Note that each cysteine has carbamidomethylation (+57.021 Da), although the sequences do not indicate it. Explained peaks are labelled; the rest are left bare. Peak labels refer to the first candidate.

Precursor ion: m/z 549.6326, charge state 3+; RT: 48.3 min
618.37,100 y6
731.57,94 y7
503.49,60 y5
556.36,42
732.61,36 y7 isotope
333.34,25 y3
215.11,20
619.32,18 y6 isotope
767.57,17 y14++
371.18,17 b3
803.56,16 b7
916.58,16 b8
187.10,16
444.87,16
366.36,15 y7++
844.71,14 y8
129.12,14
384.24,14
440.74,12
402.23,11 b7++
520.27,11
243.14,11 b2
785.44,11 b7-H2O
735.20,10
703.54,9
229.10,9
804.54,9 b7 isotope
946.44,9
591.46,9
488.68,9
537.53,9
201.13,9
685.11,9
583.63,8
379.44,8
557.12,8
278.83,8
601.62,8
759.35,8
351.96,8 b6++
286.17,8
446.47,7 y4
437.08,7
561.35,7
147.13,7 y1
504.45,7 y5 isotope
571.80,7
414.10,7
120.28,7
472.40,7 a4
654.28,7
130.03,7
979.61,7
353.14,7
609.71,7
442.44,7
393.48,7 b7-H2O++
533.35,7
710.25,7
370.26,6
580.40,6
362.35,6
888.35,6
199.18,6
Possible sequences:
- IEKETTTIIDGLGEK | 99%
Calculated mass: 1645.8774 Da
Precursor mass error: -0.9 ppm
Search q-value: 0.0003
Order not fixed by the main ion series: E4-T6, G13-E14

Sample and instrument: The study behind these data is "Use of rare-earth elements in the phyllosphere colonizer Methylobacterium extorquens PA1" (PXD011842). Taxon: Methylorubrum extorquens PA1. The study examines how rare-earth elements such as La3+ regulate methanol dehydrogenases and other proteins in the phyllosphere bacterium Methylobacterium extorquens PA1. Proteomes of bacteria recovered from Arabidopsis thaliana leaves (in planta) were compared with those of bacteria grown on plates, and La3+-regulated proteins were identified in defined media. Recorded for this sample: strain: PA1; material: bacterial cells. Digested with trypsin. Acquisition: HCD on Orbitrap Fusion. Fragment tolerance: 0.5 m/z.